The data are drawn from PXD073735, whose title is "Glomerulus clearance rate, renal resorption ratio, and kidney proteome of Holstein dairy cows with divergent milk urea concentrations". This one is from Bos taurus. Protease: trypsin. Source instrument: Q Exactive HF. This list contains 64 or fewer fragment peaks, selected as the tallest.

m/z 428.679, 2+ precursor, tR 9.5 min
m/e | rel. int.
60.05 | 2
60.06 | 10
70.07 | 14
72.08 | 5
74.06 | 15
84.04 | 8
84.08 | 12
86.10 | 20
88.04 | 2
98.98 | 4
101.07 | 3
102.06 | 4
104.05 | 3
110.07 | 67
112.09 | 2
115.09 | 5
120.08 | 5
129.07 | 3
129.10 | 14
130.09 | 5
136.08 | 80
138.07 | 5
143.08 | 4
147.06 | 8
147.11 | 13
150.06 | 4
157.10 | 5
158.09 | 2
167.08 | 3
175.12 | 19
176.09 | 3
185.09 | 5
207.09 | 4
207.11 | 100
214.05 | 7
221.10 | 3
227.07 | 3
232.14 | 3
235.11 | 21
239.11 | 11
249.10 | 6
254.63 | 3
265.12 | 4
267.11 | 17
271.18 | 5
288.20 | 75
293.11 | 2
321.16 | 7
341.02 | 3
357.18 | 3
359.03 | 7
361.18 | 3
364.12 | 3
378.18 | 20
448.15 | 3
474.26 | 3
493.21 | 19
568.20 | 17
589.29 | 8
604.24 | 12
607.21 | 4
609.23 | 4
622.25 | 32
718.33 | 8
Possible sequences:
1. AYEDGC[Propionamide]K (prob. 99%)
Bonds covered: 5 of 6
Peak identities:
- a2, 207.11
- immonium Y, 136.08
- y5, 622.25
- b2, 235.11
- y3, 378.18
- y4, 493.21
- y1-H2O, 129.10
- y1, 147.11
- y5-H2O, 604.24
- immonium K-NH3, 84.08
- immonium E-H2O, 84.04
- y2, 321.16
- y1-NH3, 130.09
- immonium E, 102.06
- immonium D, 88.04